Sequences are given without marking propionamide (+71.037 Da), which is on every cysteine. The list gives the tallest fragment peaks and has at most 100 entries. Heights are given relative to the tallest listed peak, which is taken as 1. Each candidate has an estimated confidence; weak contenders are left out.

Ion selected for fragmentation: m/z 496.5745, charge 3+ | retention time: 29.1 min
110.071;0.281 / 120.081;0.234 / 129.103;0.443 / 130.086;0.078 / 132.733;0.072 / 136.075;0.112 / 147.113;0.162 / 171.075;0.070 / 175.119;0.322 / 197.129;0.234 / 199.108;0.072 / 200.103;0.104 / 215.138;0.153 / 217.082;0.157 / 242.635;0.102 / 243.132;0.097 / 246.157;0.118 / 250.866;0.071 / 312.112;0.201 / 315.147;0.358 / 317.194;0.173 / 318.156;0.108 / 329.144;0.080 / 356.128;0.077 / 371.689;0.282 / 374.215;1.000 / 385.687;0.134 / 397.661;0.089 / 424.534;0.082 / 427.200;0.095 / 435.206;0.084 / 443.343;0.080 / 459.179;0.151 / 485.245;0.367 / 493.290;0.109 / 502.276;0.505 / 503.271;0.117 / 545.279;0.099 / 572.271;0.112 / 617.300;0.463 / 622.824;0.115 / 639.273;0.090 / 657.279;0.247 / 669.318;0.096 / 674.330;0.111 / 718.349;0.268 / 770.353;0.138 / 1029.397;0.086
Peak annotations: [(175.12, "y1 +R"), (246.16, "y2 +A"), (317.19, "y3 +A"), (374.22, "y4 +G"), (502.28, "y5 +Q"), (617.30, "y6 +D"), (718.35, "y7 +T"), (199.11, "b2 +TP"), (657.28, "b5 +HCF"), (329.14, "b5(2+)"), (385.69, "b6(2+) +L"), (485.25, "y5-NH3"), (318.16, "b3-H2O"), (639.27, "b5-H2O"), (427.20, "b7-H2O(2+)"), (197.13, "int. LT-H2O"), (200.10, "int. GAA"), (215.14, "int. LT"), (217.08, "int. TD"), (312.11, "int. HC"), (435.21, "int. CFL"), (459.18, "int. HCF"), (669.32, "int. PHCFL"), (110.07, "imm. H"), (120.08, "imm. F")]
What it could be:
1. TPHCFLTDQGAAR (almost certain)
Modified residues: only the fixed ones
Precursor error: +2.0 ppm
Bonds covered: 9 of 12
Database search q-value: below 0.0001
Protein: Isoaspartyl peptidase/L-asparaginase (ASRGL1, Q32LE5)
Location: 112-124

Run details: Source species: Bos taurus. Sample details: strain: German Holstein; material: kidney cortex and medulla; medium: total mixed ration, 15% crude protein. Proteins were subjected to digestion with trypsin. Measured on Q Exactive HF.